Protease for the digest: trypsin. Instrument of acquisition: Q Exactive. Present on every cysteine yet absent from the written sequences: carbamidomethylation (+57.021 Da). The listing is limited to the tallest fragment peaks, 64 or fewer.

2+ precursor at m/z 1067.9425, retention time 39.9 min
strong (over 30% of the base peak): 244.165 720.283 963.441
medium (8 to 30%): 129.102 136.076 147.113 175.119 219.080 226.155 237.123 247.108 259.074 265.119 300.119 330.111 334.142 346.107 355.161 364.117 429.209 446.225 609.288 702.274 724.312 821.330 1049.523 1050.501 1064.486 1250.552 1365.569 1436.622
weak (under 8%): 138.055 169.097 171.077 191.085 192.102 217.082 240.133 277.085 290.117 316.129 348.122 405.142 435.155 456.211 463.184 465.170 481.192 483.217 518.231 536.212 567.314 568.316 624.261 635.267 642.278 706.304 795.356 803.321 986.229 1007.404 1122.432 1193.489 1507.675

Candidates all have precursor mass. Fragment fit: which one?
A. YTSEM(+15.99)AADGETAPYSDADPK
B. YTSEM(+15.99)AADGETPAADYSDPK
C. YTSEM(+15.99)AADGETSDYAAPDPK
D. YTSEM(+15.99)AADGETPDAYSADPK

Choice B (YTSEM(+15.99)AADGETPAADYSDPK). The b and y ions that match come to 11 for A, 14 for B, 10 for C and 10 for D.

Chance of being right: 0.99
Ion assignments: 129.102 y1-H2O; 136.076 Y immonium; 147.113 y1; 169.097 internal PA; 191.085 internal M(+15.99)A-CO; 217.082 internal SE; 219.080 internal M(+15.99)A; 226.155 y2-H2O; 237.123 a2; 240.133 internal PAA; 244.165 y2; 247.108 b2-H2O; 259.074 internal EM(+15.99)-H2O; 265.119 b2; 277.085 internal EM(+15.99); 290.117 internal M(+15.99)AA; 300.119 internal SDP; 330.111 internal EM(+15.99)A-H2O; 334.142 b3-H2O; 346.107 internal SEM(+15.99)-H2O; 348.122 internal EM(+15.99)A; 355.161 internal PAAD; 364.117 internal SEM(+15.99); 405.142 internal M(+15.99)AAD; 435.155 internal SEM(+15.99)A; 446.225 y4; 463.184 b4-H2O; 481.192 b4; 609.288 y5; 635.267 b6-CH4SO; 706.304 y6-H2O; 724.312 y6; 795.356 y7; 821.330 b8-CH4SO; 963.441 y9; 1064.486 y10; 1250.552 y12; 1365.569 y13; 1436.622 y14; 1507.675 y15